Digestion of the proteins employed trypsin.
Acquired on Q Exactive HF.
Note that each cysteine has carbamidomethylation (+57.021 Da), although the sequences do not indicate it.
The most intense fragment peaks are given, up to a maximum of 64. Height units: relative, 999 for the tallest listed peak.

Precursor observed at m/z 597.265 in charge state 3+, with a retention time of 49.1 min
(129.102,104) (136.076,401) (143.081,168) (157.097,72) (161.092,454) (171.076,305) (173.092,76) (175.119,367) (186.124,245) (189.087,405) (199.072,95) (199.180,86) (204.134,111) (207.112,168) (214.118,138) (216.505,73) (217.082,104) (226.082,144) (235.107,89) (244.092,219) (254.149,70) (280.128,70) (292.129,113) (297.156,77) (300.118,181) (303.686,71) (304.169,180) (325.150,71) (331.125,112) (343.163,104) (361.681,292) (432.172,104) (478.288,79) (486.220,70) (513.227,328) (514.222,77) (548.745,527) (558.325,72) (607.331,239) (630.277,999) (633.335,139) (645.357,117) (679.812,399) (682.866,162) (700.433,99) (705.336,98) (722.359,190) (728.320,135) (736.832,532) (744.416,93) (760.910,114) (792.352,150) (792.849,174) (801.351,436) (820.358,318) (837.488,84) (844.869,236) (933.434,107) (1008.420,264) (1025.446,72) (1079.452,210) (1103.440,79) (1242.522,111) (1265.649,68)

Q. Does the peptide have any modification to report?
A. No reportable modification.

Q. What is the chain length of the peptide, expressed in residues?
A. 15 residues long.

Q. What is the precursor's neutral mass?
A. Mass (neutral) 1788.773 Da, computed as (m/z − 1.00728) × 3.

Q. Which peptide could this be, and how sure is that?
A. TSENVYAGMDDEFRR
Assignment confidence: 99%

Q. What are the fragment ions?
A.
m/z 136.08: Y immonium
m/z 161.09: a2+
m/z 171.08: b2-H2O+
m/z 175.12: y1+
m/z 186.12: int NV-CO
m/z 189.09: b2+
m/z 199.07: int SE-H2O
m/z 207.11: int YA-CO
m/z 214.12: int NV
m/z 217.08: int SE
m/z 226.08: int EN-H2O
m/z 235.11: int YA
m/z 244.09: int EN
m/z 292.13: int YAG
m/z 300.12: b3-H2O+
m/z 304.17: y4++
m/z 325.15: int ENV-H2O
m/z 331.13: int SEN
m/z 343.16: int ENV
m/z 361.68: y5++
m/z 432.17: b4+
m/z 478.29: y3+
m/z 513.23: y8++
m/z 548.75: y9++
m/z 607.33: y4+
m/z 630.28: y10++
m/z 679.81: y11++
m/z 705.34: y5-NH3+
m/z 722.36: y5+
m/z 728.32: y12-NH3++
m/z 736.83: y12++
m/z 792.35: y13-H2O++
m/z 792.85: y13-H2O++ isotope
m/z 801.35: y13++
m/z 820.36: y6-NH3+
m/z 844.87: y14++
m/z 1008.42: y8-NH3+
m/z 1025.45: y8+
m/z 1079.45: y9-NH3+
m/z 1242.52: y10-NH3+

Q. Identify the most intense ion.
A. Ion: y10++. m/z: 630.277. Corresponds to the last 10 residues (YAGMDDEFRR), charge 2+.

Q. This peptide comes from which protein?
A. Aminoacyltransferase (IGS65_004440, A0AAX1K6G2), residues 311 to 325.